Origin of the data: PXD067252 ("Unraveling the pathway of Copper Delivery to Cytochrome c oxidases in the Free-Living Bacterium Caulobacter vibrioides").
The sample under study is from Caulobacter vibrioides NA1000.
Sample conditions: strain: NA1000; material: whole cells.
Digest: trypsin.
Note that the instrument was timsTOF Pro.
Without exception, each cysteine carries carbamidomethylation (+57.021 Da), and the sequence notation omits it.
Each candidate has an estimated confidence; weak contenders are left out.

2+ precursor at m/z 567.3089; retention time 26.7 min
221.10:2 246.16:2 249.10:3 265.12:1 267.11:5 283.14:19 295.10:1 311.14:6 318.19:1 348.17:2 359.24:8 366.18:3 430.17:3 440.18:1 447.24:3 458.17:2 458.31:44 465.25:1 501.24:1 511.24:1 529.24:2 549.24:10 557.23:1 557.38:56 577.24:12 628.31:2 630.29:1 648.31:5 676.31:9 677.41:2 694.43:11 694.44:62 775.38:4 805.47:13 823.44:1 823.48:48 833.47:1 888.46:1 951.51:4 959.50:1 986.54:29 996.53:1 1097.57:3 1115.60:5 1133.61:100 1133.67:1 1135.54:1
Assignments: 1133.61 parent+ | 458.31 y4+ | 676.31 b8+ | 359.24 y3+ | 311.14 b4-NH3+ | 648.31 a8+ | 775.38 b9+ | 959.50 b11+
Suggested sequence: AGAQGAGYVALR (80%); other (20%)
Observed mass: 1132.603 Da